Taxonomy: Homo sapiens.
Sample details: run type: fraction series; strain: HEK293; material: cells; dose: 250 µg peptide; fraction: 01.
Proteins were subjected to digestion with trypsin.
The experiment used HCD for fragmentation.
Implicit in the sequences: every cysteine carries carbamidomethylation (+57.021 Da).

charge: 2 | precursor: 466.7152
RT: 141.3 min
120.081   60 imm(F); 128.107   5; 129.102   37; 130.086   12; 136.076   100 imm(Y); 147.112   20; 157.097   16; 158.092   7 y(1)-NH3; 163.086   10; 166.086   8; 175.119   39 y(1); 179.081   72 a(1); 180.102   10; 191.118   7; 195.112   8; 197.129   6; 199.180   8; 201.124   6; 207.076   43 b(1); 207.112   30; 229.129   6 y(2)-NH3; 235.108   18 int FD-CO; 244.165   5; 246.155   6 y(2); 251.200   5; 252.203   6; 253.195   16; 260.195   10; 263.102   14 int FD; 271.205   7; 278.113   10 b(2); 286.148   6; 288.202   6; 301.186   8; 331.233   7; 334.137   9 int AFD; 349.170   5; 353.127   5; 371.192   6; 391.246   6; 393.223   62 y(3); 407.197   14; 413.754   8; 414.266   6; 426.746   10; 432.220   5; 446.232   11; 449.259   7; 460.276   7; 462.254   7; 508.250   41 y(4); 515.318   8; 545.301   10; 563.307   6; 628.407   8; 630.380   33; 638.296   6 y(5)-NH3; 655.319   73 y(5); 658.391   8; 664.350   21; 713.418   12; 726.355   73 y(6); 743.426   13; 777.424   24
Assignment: (carb)-YAFDFAR
Confidence in the match: very high
Mods: carbamylation on the N-terminus
Calculated monoisotopic mass: 931.4188 Da
Share of listed intensity explained: 56%
Precursor neutral mass: 931.416 Da
Order taken from the database: none